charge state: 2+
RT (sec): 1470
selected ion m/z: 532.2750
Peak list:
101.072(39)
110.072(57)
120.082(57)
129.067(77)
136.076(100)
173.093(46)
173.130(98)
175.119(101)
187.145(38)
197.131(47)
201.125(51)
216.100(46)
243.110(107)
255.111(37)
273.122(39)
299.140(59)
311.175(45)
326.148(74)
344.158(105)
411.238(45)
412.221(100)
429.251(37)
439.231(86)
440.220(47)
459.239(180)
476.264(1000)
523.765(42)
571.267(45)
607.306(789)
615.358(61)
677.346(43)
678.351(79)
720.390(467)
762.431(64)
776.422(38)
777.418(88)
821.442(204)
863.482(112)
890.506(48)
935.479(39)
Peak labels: 101.072 [a2] | 120.082 [immonium F] | 129.067 [b2] | 175.119 [y1] | 216.100 [NT internal] | 243.110 [b3] | 255.111 [GNT-H2O internal] | 273.122 [GNT internal] | 326.148 [b4-H2O] | 344.158 [b4] | 439.231 [b5-H2O] | 440.220 [b5-NH3] | 459.239 [y4-NH3] | 476.264 [y4] | 523.765 [precursor-NH3²⁺] | 607.306 [y5] | 720.390 [y6] | 821.442 [y7] | 935.479 [y8]
Ranking:
1. AGNTLMPGFR: 0.99
Error: +6.9 ppm; Matched intensity: 73%; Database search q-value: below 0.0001

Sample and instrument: Sample conditions: material: cells; genotype: wild type; treatment: electron donor: ethanol; dose: 20 mM; medium: sulfate basal medium with cobalt and vitamin B12; time: mid-exponential phase. Digestion: trypsin. Instrument = Orbitrap Exploris 480; fragmentation = HCD.